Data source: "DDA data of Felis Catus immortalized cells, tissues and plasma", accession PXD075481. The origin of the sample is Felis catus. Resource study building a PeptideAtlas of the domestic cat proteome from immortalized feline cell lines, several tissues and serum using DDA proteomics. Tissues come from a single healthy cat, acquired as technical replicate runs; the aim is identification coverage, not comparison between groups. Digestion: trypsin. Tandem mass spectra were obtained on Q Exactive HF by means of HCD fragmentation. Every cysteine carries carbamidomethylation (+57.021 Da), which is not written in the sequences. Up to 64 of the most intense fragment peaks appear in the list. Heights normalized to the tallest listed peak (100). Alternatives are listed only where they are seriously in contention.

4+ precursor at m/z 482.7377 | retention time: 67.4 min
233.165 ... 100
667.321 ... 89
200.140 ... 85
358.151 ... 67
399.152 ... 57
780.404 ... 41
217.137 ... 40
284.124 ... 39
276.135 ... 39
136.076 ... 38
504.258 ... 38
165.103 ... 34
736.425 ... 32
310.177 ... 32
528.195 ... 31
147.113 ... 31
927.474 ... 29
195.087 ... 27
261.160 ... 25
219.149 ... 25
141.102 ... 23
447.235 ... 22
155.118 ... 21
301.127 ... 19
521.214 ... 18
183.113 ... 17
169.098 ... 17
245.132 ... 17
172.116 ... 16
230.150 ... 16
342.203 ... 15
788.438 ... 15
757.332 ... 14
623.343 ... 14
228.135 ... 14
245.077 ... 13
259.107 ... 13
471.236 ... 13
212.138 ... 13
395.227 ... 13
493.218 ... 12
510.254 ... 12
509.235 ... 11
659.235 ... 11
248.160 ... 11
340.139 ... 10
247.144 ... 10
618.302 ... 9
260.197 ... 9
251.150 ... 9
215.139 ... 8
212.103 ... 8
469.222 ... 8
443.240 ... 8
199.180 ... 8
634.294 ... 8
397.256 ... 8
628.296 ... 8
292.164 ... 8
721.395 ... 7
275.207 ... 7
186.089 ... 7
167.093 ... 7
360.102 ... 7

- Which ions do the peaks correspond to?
  136.08  Y immonium
147.11  y1
212.14  b2-H2O
230.15  b2
284.12  internal PAD
292.16  y2-H2O
310.18  y2
358.15  internal YGH
360.10  internal DDE
399.15  internal PADD
447.24  y3
471.24  internal IYGH
504.26  y4
521.21  internal YGHY
528.20  internal PADDE
628.30  b6
659.24  internal PADDEM
667.32  y5
757.33  b7
780.40  y6
927.47  y7

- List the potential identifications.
  TKPADDEMLFIYGHYK, near certain, 99%

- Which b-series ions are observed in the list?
  b2, b6 and b7.

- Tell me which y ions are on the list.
  y1, y2, y3, y4, y5, y6 and y7.

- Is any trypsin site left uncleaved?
  Missed sites: 0.

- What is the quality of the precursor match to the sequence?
  Calculation gives m/z 482.7369, hence an error of +1.6 ppm.